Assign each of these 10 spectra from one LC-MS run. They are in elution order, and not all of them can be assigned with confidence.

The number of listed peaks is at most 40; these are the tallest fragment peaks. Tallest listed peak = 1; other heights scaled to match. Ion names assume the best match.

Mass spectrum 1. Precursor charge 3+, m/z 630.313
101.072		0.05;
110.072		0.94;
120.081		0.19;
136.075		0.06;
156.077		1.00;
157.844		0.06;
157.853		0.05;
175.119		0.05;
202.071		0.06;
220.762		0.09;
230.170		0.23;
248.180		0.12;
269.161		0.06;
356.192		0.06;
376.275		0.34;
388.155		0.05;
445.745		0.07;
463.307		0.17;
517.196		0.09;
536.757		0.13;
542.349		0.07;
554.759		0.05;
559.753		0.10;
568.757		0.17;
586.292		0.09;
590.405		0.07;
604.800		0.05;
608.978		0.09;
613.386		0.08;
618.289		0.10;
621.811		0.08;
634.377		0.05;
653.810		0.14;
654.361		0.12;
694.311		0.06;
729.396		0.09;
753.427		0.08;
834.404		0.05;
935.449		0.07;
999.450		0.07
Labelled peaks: 156.077 y1 +H, 269.161 y2 +L, 356.192 y3 +S, 654.361 y6 +AVQ, 753.427 y7 +V, 445.745 y8²⁺ +H, 694.311 b4, 999.450 b7 +GFT, 568.757 b8²⁺ +H, 618.289 b9²⁺ +V, 653.810 b10²⁺ +A, 834.404 b6-CH4SO, 935.449 b7-CH4SO, 559.753 b8-H2O²⁺, 608.978 parent-CH4SO³⁺, 101.072 imm. Q, 110.072 imm. H, 120.081 imm. F, 230.170 intact tag
Best hit: (tmt)-M(ox)MADGFTHVAVQSLH
Chance of being right: 0.55
Competing matches: (tmt)-MM(ox)ADGFTHVAVQSLH - 0.40
Localization is not certain.

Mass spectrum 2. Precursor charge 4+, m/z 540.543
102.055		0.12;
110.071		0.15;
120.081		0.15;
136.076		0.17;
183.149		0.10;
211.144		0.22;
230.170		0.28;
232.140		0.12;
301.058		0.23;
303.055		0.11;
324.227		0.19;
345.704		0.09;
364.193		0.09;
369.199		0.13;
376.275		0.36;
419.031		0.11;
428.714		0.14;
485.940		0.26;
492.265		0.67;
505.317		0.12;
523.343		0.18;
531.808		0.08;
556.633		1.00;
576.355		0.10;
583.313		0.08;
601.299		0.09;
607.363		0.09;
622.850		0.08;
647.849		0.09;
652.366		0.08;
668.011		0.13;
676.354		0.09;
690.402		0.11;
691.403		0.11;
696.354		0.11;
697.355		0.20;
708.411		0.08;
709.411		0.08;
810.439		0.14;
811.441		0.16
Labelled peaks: 376.275 y1 +K(tmt), 505.317 y2 +E, 576.355 y3 +A, 364.193 y4²⁺ +E(na), 428.714 y5²⁺ +E, 485.940 y8³⁺ +K(tmt)LE, 556.633 y10³⁺ +PD, 492.265 b2 +(tmt)-FD, 652.366 b7²⁺, 102.055 imm. E, 120.081 imm. F, 230.170 intact tag
Best hit: (tmt)-FDPDK(tmt)LEEEAEK(tmt) with a sodium ion in place of a proton (+21.982 Da); the site is not settled
Chance of being right: 0.90
Competing matches: n/a

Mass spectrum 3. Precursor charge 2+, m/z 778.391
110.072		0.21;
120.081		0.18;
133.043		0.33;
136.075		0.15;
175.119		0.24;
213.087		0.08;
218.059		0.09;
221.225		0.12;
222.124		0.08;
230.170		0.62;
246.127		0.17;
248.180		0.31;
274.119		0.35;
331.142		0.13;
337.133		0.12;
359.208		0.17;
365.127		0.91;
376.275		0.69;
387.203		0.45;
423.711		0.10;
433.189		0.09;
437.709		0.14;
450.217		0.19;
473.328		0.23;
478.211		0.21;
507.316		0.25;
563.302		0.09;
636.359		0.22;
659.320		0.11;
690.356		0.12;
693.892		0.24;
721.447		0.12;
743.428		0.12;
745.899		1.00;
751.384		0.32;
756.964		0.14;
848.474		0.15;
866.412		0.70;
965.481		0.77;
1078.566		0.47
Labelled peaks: 376.275 y1 +K(tmt), 507.316 y2 +M, 636.359 y3 +E, 751.384 y4 +D, 866.412 y5 +D, 965.481 y6 +V, 1078.566 y7 +I, 365.127 b3 +FGC(cam), 478.211 b4 +I, 337.133 a3, 450.217 a4, 218.059 internal-GC(cam), 331.142 internal-GC(cam)I, 387.203 internal-C(cam)II, 120.081 imm. F, 133.043 imm. C(cam), 230.170 intact tag
Best hit: FGC(cam)IIVDDEMK(tmt)
Chance of being right: 0.99
Competing matches: n/a
Mods: carbamidomethylation on C3 and a TMT 6/10/11-plex tag on K11 | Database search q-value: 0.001

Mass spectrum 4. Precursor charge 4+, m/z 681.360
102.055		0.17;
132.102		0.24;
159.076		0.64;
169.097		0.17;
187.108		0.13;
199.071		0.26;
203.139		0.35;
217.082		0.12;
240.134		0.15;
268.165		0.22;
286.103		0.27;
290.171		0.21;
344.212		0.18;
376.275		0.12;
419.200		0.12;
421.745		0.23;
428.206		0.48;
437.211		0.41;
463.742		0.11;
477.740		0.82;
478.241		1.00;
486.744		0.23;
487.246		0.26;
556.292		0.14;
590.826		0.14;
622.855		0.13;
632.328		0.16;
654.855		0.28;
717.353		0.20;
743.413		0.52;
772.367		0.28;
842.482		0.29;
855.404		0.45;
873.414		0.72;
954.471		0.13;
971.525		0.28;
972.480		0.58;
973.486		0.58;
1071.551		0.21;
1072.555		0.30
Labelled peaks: 376.275 y1 +K(tmt), 954.471 y6, 477.740 y6²⁺, 743.413 b5, 842.482 b6 +V, 478.241 y6²⁺ isotope
Best hit: (tmt)-LDLGDVGNDYLLLHYQGDDK(tmt) picked at isotope +1
Chance of being right: 0.45
Competing matches: n/a

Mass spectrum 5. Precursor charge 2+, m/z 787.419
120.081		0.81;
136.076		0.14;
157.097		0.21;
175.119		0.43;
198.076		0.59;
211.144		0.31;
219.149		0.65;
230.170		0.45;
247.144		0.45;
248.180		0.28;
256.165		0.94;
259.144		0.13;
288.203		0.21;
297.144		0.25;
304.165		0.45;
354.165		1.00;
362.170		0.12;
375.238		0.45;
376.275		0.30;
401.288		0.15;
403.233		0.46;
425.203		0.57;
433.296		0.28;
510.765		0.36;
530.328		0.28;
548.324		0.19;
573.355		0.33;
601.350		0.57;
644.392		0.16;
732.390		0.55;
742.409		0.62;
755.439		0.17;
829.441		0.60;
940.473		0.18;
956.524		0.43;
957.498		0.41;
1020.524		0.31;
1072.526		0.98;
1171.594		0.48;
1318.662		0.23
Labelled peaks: 175.119 y1 +R, 288.203 y2 +L, 401.288 y3 +I, 530.328 y4 +E, 742.409 y6 +PD, 829.441 y7 +S, 957.498 y8 +Q, 1072.526 y9 +D, 1171.594 y10 +V, 1318.662 y11 +F, 157.097 b2 +VG, 256.165 b3 +V, 403.233 b4 +F, 940.473 y8-NH3, 375.238 a4, 219.149 internal-VF-CO, 247.144 internal-VF, 304.165 internal-GVF, 362.170 internal-FVD, 120.081 imm. F
Best hit: VGVFVDQSPDEILR
Chance of being right: 0.99
Competing matches: n/a
Mods: none | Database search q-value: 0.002

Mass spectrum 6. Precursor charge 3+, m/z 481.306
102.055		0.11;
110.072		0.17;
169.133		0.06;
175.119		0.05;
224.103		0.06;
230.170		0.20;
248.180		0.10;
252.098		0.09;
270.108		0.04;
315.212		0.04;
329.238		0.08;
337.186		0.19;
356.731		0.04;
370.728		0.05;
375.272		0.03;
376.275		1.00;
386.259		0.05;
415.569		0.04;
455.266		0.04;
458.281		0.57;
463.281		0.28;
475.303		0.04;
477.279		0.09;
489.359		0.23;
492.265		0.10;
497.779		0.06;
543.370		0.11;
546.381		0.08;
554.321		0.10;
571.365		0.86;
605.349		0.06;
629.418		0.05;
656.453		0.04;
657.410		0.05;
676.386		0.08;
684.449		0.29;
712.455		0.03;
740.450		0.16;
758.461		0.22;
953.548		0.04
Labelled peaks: 376.275 y1 +K(tmt), 489.359 y2 +I, 546.381 y3 +G, 629.418 y4 +T(-h2o), 315.212 y4²⁺, 758.461 y5 +E, 329.238 b1 +(tmt)-V, 458.281 b2 +E, 571.365 b3 +L, 684.449 b4 +L, 953.548 b7 +ET(-h2o)G, 740.450 y5-H2O, 370.728 y5-H2O²⁺, 543.370 a3, 656.453 a4, 475.303 parent-H2O³⁺, 252.098 internal-ET(-h2o)G-H2O, 270.108 internal-ET(-h2o)G, 102.055 imm. E, 230.170 intact tag
Best hit: (tmt)-VELLET(-h2o)GIK(tmt)
Chance of being right: 0.90
Competing matches: n/a
Mods: a TMT 6/10/11-plex tag on the N-terminus, dehydration on T6 and a TMT 6/10/11-plex tag on K9 | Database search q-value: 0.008

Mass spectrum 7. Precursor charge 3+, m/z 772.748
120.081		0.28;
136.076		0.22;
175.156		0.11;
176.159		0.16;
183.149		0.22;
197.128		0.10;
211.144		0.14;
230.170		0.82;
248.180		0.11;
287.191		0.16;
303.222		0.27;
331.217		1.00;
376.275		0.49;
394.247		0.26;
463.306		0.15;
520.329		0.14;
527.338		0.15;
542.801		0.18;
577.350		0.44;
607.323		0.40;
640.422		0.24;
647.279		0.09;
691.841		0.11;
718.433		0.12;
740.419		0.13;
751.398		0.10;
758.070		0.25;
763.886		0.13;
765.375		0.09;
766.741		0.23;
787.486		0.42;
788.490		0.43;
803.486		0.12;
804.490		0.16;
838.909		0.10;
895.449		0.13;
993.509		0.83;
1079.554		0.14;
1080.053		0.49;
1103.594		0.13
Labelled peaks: 376.275 y1 +K(tmt), 463.306 y2 +S, 520.329 y3 +G, 577.350 y4 +G, 787.486 y6 +PL, 394.247 y6²⁺, 607.323 y9²⁺ +E(na)QF, 838.909 y13²⁺, 895.449 y14²⁺ +L, 993.509 y16²⁺ +PV, 331.217 b1 +(tmt)-T, 527.338 b3 +PV, 640.422 b4 +L, 803.486 b5 +Y, 1103.594 b8 +AND, 303.222 a1, 766.741 parent-H2O³⁺, 183.149 internal-PL-CO, 197.128 internal-PV, 211.144 internal-PL, 120.081 imm. F, 136.076 imm. Y, 230.170 intact tag, 788.490 y6 isotope
Best hit: (tmt)-TPVLYANDEQFPLGGSK(tmt) with a sodium ion in place of a proton (+21.982 Da) (unlocalised)
Chance of being right: 0.90
Competing matches: n/a

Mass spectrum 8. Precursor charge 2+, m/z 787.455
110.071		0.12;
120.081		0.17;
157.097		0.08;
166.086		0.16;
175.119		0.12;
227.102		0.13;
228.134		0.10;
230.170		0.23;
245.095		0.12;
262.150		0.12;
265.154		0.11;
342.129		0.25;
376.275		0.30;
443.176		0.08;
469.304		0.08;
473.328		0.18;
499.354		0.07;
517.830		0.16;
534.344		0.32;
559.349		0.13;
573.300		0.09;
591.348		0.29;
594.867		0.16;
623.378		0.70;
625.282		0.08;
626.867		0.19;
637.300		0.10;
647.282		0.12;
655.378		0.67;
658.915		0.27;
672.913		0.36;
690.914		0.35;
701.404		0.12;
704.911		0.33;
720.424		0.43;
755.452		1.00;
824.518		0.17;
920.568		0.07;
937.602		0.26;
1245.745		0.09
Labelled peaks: 166.086 y1 +F, 265.154 y2 +V, 637.300 y6, 499.354 b2 +(tmt)-LR, 824.518 b5 +PVE, 937.602 b6 +L, 469.304 b6²⁺, 517.830 b7²⁺ +P, 591.348 b8²⁺ +M(ox), 626.867 b9²⁺ +A, 655.378 b10²⁺ +G, 704.911 b11²⁺ +V, 573.300 y6-CH4SO, 920.568 b6-NH3, 1245.745 b10-CH4SO, 755.452 parent-CH4SO²⁺, 228.134 internal-AGV, 120.081 imm. F, 230.170 intact tag
Best hit: (tmt)-LRPVELPM(ox)AGVF
Chance of being right: 0.99
Competing matches: n/a
Mods: a TMT 6/10/11-plex tag on the N-terminus and oxidation on M8 | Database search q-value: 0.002 | Cleavage: one end was not made by the enzyme

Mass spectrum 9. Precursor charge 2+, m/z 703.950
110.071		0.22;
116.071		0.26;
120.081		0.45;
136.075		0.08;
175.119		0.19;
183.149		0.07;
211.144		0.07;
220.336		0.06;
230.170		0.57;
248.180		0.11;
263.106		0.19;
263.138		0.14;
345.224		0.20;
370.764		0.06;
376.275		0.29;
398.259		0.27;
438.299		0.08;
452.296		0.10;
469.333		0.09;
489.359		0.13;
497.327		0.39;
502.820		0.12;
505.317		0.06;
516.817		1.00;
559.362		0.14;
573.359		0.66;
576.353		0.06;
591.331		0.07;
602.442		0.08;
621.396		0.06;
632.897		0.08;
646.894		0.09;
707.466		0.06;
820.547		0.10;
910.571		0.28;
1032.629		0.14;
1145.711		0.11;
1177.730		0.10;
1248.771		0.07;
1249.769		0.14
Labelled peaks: 175.119 y1 +R, 345.224 y3 +GL, 910.571 y8, 398.259 b2 +(tmt)-PA, 497.327 b3 +V, 707.466 b5 +PL, 820.547 b6 +I, 469.333 a3, 230.170 intact tag
Best hit: (tmt)-PAVPLIIEGLR
Chance of being right: 0.99
Competing matches: n/a
Mods: a TMT 6/10/11-plex tag on the N-terminus | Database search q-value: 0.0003

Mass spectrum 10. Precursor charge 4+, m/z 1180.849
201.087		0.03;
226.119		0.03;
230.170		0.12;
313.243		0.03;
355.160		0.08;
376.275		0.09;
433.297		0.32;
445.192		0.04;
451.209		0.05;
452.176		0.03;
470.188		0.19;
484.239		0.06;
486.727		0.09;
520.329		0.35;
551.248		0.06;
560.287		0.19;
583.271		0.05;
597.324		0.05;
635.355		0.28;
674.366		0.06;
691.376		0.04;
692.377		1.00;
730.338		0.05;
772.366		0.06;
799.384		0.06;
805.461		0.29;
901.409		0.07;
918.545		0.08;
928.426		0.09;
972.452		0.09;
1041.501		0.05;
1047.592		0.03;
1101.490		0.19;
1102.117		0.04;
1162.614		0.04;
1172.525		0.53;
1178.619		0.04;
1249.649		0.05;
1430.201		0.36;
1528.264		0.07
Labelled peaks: 376.275 y1 +K(tmt), 433.297 y2 +G, 520.329 y3 +S, 635.355 y4 +D, 692.377 y5 +G, 805.461 y6 +L, 918.545 y7 +L, 1047.592 y8 +E, 1162.614 y9 +D, 1249.649 y10 +S, 1102.117 y17²⁺, 674.366 y5-H2O, 201.087 internal-EA, 226.119 internal-GAP, 445.192 internal-ELSD, 484.239 internal-PVSAE, 597.324 internal-PVSAEL, 230.170 intact tag
Best hit: (tmt)-GSGAPDEAEAPEAEDIFLEETQK(tmt)PVSAELSDELLGDSGK(tmt) picked at isotope +2
Chance of being right: 0.80
Competing matches: n/a

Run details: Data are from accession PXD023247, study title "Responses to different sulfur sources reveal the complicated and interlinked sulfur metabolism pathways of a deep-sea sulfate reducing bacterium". Sample source (organism): Oceanidesulfovibrio marinus. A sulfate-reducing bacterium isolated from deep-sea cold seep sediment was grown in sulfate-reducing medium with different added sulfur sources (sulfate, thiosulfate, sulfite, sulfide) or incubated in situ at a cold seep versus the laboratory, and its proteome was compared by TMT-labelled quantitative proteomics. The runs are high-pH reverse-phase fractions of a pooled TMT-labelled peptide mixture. The sample: run type: fraction series; strain: CS1; material: cells. Proteins were cut into peptides with trypsin. Mass spectrometer: Q Exactive Plus. Fragmentation method: HCD.